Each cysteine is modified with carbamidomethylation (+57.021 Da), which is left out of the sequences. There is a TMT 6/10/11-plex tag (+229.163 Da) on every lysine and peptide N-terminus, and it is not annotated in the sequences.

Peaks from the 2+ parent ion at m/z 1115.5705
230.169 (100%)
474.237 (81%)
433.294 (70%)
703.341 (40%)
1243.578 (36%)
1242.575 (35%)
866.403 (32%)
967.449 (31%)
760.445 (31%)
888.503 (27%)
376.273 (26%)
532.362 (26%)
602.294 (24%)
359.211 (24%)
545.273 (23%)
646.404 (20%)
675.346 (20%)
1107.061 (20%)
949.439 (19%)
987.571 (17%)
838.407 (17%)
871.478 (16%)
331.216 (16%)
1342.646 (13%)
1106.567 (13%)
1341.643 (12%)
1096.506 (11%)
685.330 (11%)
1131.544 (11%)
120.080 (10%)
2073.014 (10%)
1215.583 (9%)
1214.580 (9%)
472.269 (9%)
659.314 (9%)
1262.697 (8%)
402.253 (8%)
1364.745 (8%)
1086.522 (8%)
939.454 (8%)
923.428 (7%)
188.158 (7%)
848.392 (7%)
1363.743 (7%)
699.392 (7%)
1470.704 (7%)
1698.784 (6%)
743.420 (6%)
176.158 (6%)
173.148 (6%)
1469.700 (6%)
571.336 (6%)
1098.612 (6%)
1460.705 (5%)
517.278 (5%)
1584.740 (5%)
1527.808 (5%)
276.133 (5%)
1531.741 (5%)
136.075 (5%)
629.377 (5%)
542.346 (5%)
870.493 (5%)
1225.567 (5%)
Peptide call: EDAGTYTFQVQNNVGK with an M+1 precursor
Match probability: 90%
Modifications: only the fixed ones | Chemical formula: C92[13C]8H155N23[15N]2O32 | Bond coverage: 14 of 15 | Measured neutral mass: 2229.126 Da (M+1 peak) | Order taken from the database: F8-Q9
Assigned peaks:
m/z 376.27: y1
m/z 433.29: y2
m/z 532.36: y3
m/z 646.40: y4
m/z 760.45: y5
m/z 888.50: y6
m/z 987.57: y7
m/z 1262.70: y9
m/z 1363.74: y10
m/z 359.21: b1
m/z 474.24: b2
m/z 545.27: b3
m/z 602.29: b4
m/z 703.34: b5
m/z 866.40: b6
m/z 967.45: b7
m/z 1242.58: b9
m/z 1341.64: b10
m/z 1469.70: b11
m/z 629.38: y4-17
m/z 743.42: y5-17
m/z 871.48: y6-17
m/z 1098.61: y8-17
m/z 685.33: b5-18
m/z 848.39: b6-18
m/z 949.44: b7-18
m/z 1096.51: b8-18
m/z 331.22: a1
m/z 517.28: a3
m/z 675.35: a5
m/z 838.41: a6
m/z 939.45: a7
m/z 1214.58: a9
m/z 1106.57: precursor-17^2+
m/z 276.13: internal FQ
m/z 120.08: Imm-F
m/z 136.08: Imm-Y
m/z 230.17: tag ion
m/z 1107.06: precursor-17^2+ 13C
m/z 1215.58: a9 13C
m/z 1243.58: b9 13C
m/z 1342.65: b10 13C
m/z 1364.75: y10 13C
m/z 1470.70: b11 13C

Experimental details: Enzymatic digestion was performed using trypsin. Which fragmentation method? HCD.